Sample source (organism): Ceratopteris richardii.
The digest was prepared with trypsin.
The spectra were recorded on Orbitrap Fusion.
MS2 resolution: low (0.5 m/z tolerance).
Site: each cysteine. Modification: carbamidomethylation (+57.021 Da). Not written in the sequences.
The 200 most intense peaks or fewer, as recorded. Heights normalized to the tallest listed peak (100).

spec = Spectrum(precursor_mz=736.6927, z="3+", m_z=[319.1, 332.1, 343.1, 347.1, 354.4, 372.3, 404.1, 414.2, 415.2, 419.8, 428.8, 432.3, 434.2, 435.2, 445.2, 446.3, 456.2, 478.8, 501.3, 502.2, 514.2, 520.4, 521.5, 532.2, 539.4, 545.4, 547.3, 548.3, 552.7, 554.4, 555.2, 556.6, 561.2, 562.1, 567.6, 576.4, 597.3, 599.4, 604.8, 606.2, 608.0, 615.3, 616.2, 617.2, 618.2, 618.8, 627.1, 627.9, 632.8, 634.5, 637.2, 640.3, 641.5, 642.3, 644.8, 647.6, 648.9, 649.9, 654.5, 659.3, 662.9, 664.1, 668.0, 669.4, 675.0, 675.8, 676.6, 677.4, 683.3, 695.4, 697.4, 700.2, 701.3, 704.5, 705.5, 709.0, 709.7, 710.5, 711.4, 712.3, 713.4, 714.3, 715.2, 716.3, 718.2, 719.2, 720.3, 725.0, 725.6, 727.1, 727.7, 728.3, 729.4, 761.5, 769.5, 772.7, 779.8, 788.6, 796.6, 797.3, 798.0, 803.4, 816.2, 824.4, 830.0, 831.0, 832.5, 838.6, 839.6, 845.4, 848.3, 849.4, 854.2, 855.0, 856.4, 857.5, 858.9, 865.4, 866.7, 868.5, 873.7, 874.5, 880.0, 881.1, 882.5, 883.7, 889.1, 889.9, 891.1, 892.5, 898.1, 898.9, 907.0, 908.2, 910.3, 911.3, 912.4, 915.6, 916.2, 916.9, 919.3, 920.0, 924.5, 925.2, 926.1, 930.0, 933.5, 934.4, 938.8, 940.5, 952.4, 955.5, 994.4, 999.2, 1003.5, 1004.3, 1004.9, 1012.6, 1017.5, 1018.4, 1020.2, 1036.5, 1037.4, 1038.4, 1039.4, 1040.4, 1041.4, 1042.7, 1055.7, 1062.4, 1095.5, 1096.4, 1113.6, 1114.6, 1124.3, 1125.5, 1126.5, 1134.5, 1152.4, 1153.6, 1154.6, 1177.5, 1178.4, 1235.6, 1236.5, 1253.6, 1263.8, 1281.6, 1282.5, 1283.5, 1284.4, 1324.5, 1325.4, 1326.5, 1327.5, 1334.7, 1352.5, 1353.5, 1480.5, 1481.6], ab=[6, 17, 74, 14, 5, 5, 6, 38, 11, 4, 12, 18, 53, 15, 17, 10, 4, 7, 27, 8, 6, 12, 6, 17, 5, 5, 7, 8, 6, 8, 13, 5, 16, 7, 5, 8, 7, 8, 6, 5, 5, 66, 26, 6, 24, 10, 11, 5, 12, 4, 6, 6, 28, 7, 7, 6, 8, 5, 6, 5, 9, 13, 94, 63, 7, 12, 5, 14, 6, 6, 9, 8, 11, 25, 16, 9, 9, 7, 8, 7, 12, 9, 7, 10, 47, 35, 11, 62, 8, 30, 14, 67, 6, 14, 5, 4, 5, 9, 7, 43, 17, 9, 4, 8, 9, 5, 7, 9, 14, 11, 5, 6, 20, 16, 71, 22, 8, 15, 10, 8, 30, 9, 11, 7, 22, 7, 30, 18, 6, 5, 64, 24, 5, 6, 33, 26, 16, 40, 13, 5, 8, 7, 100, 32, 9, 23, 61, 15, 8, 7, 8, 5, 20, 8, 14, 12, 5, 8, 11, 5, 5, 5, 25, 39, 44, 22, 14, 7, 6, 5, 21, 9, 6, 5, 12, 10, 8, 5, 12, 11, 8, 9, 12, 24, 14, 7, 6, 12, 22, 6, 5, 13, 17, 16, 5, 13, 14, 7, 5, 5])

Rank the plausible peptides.
AIM(ox)ISDAM(ox)ETGTVQINSAPAR [99%]

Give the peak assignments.
- b3, 332.1
- y3, 343.1
- y4, 414.2
- y4 13C, 415.2
- b4, 445.2
- y5, 501.3
- y5 13C, 502.2
- b5-H2O, 514.2
- b5, 532.2
- b10++ or y11-H2O++, 548.3
- y6, 615.3
- y6 13C, 616.2
- b13-H2O++, 668.0
- b7-H2O, 700.2
- b7, 718.2
- y7, 728.3
- y7 13C, 729.4
- b15++, 797.3
- y8, 856.4
- y8 13C, 857.5
- b8, 865.4
- y17++, 882.5
- b17++, 898.1
- b18-H2O++, 924.5
- b18++, 933.5
- y18++, 938.8
- y9, 955.5
- b9, 994.4
- y19++, 1012.6
- b20++, 1017.5
- b10 or y11-H2O, 1095.5
- y11, 1113.6
- y11 13C, 1114.6
- b11, 1152.4
- b13, 1352.5
- b13 13C, 1353.5

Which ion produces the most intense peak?
m/z 924.5 = b18-H2O++; the first 18 residues (AIMISDAMETGTVQINSA), charge 2+ after loss of water.

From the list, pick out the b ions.
b3, b4, b5, b7, b8, b9, b11, b13, b15, b17, b18 and b20.

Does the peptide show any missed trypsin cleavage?
It has none.